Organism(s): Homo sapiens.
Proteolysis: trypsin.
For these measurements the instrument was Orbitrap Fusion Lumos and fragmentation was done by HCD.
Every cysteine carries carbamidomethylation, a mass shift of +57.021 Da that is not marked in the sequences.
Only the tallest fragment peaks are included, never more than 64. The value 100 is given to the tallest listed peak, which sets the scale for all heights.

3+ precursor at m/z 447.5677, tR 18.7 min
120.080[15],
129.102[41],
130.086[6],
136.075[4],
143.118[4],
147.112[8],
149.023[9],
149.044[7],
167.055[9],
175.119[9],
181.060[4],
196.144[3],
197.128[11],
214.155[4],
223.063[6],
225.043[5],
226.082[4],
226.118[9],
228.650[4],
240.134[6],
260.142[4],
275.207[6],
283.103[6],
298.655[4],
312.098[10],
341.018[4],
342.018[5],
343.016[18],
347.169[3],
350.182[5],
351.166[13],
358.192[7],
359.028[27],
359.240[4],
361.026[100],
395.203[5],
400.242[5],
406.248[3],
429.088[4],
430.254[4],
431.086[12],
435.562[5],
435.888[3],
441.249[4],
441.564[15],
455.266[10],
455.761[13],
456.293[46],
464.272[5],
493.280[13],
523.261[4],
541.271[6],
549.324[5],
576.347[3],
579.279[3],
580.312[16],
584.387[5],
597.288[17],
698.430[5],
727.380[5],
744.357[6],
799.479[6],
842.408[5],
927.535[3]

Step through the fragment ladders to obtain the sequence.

A precursor at m/z 447.5677 with charge 3+ means a neutral mass of 1339.681 Da.

The y ions, taken from the C-terminus, build up from water plus a proton (19.018):
y1 147.112: +128.094 = K
y2 275.207: +128.095 = K
y3 406.248: +131.041 = M
y4 493.280: +87.032 = S
y5 580.312: +87.032 = S
y6 727.380: +147.068 = F
y7 842.408: +115.028 = D
From: last y ion; to: whole peptide (MH+); difference: 498.28 = unidentified residues

What the steps support is {498.28}DFSSMKK; they leave the rest open.

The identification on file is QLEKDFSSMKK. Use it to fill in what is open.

498.28 Da is QLEK, whose residues add up to 498.280.
Calculated mass 1339.681 Da; observed 1339.681 Da.

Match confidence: 0.99
Assigned peaks: 129.10 y1-H2O | 597.29 b5-NH3 | 580.31 y5 | 441.56 prec-H2O+++ | 120.08 imm(F) | 493.28 y4 | 147.11 y1 | 541.27 y9-H2O++ | 130.09 y1-NH3 | 275.21 y2 | 744.36 b6-NH3 | 727.38 y6 | 842.41 y7 | 214.16 a2 | 298.66 b5-H2O++ | 406.25 y3